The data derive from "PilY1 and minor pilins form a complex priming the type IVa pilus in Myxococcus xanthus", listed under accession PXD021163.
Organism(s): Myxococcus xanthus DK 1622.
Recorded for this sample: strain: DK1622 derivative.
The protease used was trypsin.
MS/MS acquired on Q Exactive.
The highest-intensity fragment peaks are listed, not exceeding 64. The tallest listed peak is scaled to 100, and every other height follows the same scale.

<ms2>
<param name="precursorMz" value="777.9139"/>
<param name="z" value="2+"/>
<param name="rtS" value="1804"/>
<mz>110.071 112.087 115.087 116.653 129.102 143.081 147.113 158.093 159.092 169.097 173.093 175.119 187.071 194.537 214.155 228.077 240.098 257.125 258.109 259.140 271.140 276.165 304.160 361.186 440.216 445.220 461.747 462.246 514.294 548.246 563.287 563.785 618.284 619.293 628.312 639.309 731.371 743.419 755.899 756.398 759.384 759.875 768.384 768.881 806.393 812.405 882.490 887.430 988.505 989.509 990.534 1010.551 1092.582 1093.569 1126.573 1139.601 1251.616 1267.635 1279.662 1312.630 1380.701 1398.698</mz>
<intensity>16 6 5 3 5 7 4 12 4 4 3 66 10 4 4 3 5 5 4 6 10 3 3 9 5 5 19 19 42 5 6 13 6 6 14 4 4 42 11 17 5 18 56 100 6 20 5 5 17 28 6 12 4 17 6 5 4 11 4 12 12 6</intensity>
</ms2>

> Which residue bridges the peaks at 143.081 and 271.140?
Gap 128.059: glutamine (Q), residue mass 128.059.

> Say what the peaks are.
m/z 112.087: immonium R-NH3
m/z 115.087: a2
m/z 143.081: b2
m/z 158.093: y1-NH3
m/z 159.092: immonium W
m/z 175.119: y1
m/z 259.140: y2-NH3
m/z 271.140: b3
m/z 276.165: y2
m/z 445.220: y3-NH3
m/z 462.246: y3
m/z 514.294: y8^2+
m/z 743.419: y6
m/z 812.405: b7
m/z 882.490: y7-NH3
m/z 1010.551: y8-NH3
m/z 1093.569: b10
m/z 1139.601: y9-NH3
m/z 1279.662: b11
m/z 1380.701: b12

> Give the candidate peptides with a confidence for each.
- AAQQEQRPALWTR	99%

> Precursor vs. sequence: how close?
Expected m/z 777.9104; deviation +4.5 ppm.

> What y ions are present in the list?
y1, y2, y3, y6 and y8.

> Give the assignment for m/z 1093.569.
What appears at m/z 1093.569 is b10, namely the first 10 residues (AAQQEQRPAL), charge 1+.

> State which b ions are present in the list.
b2, b3, b7, b10, b11 and b12.